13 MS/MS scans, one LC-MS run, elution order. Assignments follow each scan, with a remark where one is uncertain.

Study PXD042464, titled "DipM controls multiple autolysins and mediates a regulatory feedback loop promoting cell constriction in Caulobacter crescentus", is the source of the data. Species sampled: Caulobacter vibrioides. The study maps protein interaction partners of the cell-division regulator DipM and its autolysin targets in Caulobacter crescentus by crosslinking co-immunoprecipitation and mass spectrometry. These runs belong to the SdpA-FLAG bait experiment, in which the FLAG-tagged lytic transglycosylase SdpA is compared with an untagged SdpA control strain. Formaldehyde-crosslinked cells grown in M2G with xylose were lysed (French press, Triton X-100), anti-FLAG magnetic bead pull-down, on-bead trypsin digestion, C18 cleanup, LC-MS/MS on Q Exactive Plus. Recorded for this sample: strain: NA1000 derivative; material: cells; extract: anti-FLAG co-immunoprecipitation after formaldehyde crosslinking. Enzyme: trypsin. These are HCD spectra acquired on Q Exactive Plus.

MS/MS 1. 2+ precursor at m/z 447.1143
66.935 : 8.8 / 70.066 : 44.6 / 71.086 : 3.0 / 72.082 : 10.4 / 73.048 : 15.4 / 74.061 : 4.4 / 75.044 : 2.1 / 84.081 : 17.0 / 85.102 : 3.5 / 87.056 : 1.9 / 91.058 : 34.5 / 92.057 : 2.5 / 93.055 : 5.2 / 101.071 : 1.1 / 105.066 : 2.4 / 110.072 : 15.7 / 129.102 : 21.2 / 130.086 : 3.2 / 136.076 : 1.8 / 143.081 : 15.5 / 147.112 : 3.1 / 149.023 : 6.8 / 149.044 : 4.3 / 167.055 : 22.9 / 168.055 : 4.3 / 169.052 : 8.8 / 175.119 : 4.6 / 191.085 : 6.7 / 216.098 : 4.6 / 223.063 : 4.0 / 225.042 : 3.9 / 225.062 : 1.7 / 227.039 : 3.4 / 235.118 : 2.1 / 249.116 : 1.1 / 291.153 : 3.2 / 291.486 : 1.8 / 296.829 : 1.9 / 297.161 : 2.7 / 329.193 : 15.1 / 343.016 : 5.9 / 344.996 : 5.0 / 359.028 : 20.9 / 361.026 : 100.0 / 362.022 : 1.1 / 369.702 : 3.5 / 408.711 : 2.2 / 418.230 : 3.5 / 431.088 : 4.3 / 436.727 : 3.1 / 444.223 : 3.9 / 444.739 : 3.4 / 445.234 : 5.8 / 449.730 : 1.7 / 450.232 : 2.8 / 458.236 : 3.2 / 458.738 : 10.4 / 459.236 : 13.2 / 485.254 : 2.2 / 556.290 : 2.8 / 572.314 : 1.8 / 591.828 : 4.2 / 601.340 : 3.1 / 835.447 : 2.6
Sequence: no peptide assigned

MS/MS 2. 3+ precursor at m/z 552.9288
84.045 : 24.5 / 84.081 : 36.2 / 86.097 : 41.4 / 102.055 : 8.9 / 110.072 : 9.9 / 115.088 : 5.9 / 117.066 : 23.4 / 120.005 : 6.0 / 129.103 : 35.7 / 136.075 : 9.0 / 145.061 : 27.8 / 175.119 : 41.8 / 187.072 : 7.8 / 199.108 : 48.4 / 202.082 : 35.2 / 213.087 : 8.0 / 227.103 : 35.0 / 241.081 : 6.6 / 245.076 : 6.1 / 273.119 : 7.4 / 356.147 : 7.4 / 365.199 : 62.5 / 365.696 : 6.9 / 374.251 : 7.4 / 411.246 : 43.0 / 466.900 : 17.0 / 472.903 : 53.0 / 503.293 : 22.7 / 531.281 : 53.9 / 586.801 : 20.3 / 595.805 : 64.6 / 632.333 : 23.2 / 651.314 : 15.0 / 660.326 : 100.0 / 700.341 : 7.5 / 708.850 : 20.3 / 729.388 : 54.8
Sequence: (pyro)-QEPEEARPGPGDHVR (confidence 0.90)
Labelled peaks:
175.119 → y1
411.246 → y3
531.281 → y10++
595.805 → y11++
660.326 → y12++
708.850 → y13++
472.903 → y13+++
241.081 → b2
586.801 → y11-H2O++
651.314 → y12-H2O++
700.341 → y13-NH3++
84.045 → a1
213.087 → a2
199.108 → internal-EP-CO
227.103 → internal-EP
356.147 → internal-EPE
102.055 → imm(E)
110.072 → imm(H)

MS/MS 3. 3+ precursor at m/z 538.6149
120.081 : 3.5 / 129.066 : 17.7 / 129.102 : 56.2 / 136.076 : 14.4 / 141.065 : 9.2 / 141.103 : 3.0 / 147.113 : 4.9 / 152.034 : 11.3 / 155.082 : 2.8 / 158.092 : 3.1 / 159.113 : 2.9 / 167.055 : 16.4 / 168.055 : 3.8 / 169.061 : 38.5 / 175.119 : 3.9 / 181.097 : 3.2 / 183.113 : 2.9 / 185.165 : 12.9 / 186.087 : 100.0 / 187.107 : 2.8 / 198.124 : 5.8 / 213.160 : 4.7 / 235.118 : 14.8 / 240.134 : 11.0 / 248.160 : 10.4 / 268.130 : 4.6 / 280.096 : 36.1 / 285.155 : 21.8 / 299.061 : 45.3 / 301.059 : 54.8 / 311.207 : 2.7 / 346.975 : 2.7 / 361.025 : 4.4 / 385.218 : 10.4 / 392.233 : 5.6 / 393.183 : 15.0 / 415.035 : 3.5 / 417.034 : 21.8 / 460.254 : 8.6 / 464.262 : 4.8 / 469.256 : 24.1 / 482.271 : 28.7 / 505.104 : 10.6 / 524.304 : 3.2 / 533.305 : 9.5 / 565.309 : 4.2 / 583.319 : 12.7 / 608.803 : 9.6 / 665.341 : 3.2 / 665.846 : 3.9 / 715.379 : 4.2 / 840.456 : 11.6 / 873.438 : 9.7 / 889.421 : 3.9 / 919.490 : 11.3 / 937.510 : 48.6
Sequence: unknown

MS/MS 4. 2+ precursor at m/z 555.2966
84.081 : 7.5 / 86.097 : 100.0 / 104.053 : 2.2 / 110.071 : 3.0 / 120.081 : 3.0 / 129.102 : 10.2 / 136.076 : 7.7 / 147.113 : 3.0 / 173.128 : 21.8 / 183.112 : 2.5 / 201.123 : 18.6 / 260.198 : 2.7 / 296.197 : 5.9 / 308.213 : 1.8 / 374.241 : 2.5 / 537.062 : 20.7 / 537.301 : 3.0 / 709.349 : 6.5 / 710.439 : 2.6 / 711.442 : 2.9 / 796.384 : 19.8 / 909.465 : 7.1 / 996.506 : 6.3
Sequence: not identified

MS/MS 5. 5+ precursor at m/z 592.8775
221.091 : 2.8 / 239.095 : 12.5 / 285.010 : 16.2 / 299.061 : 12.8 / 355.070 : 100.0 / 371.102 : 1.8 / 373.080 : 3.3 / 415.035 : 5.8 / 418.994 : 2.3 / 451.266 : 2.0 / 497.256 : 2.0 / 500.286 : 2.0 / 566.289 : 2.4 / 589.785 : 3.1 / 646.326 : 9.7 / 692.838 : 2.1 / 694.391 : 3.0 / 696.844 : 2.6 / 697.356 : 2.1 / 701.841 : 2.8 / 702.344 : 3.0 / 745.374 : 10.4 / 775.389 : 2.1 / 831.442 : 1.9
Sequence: GYM(ox)TTIHSYTGDQPTLDTMHKDLYR (confidence 0.90)
Labelled peaks:
451.266 → y3
566.289 → y4
694.391 → y5
831.442 → y6
589.785 → y9++
646.326 → y10++
696.844 → y11++
745.374 → y12++
497.256 → y12+++
221.091 → b2

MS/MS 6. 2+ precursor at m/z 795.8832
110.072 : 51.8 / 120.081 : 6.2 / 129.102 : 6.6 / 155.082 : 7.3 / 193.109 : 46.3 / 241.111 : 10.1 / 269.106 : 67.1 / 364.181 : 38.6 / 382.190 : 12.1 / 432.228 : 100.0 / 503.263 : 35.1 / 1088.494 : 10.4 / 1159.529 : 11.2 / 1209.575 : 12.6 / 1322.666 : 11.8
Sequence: HMLFC(cam)TQAVAPGMK (confidence 0.90)
Labelled peaks:
432.228 → y4
503.263 → y5
1209.575 → y11
1322.666 → y12
269.106 → b2
382.190 → b3
1088.494 → b9
1159.529 → b10
129.102 → y1-H2O
364.181 → b3-H2O
241.111 → a2
155.082 → internal-PG
110.072 → imm(H)
120.081 → imm(F)

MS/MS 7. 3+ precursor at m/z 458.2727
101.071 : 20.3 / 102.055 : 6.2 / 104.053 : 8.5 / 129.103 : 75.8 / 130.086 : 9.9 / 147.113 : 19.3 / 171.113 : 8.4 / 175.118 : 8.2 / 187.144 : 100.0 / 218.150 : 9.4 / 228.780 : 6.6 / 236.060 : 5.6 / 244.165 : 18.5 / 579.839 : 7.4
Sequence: TIGVKEIESVVAK (confidence 0.90)
Labelled peaks:
147.113 → y1
218.150 → y2
579.839 → y11++
129.103 → y1-H2O
130.086 → y1-NH3
187.144 → a2
244.165 → a3
171.113 → internal-IG
102.055 → imm(E)

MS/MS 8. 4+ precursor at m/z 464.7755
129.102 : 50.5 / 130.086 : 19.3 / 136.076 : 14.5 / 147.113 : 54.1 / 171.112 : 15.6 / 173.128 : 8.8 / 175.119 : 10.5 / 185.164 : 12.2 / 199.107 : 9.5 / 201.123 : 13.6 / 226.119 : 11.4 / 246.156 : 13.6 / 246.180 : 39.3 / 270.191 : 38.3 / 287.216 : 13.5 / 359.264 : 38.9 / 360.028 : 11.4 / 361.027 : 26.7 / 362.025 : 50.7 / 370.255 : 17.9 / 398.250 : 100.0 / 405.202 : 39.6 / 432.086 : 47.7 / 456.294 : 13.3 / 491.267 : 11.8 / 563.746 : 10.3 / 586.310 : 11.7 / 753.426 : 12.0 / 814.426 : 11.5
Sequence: RLQMGLDKGLANSILVK (confidence 0.90)
Labelled peaks:
147.113 → y1
246.180 → y2
359.264 → y3
270.191 → b2
398.250 → b3
586.310 → b5
814.426 → b7
129.102 → y1-H2O
130.086 → y1-NH3
491.267 → b9-H2O++
370.255 → a3
171.112 → internal-GL
173.128 → internal-SI-CO
201.123 → internal-SI

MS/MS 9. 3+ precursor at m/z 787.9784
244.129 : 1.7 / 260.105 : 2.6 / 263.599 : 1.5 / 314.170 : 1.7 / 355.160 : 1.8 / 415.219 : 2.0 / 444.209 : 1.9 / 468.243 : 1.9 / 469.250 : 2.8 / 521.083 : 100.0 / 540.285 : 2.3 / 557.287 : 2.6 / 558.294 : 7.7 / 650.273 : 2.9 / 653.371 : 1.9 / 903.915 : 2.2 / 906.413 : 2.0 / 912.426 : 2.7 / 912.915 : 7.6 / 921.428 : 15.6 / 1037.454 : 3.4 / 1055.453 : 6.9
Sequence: not identified

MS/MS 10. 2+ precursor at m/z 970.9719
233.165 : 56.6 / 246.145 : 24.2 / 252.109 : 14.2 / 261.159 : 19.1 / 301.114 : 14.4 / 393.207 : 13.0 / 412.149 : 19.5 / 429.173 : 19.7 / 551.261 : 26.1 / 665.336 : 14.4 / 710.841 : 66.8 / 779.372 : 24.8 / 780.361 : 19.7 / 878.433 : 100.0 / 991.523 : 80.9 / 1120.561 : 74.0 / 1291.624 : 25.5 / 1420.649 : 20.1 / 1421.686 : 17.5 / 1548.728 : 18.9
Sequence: unidentified

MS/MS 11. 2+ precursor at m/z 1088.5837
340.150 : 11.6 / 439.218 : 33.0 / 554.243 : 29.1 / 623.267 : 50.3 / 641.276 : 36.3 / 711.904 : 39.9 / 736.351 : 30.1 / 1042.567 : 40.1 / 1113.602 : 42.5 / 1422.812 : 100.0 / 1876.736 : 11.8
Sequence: (pyro)-QVEVDSLPIVAGQSAPDIAKR (confidence 0.90)
Labelled peaks:
1042.567 → y10
1113.602 → y11
1422.812 → y14
711.904 → y14++
340.150 → b3
439.218 → b4
554.243 → b5
641.276 → b6
623.267 → b6-H2O
736.351 → b7-H2O

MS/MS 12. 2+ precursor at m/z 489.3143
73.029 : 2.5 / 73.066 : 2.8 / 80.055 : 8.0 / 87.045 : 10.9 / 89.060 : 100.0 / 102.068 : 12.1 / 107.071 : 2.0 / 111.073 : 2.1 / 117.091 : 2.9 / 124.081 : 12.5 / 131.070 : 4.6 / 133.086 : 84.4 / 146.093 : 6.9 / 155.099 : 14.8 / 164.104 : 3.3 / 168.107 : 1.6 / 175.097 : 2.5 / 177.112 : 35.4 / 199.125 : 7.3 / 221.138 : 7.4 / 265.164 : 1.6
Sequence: unidentified

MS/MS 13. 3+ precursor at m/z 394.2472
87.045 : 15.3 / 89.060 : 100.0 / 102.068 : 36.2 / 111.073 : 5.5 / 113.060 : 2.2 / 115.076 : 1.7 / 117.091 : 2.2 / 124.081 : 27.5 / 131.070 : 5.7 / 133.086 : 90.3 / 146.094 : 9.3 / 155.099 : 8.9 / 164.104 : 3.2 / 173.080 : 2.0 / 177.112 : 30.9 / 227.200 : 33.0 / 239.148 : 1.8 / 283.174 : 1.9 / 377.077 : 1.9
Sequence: no confident match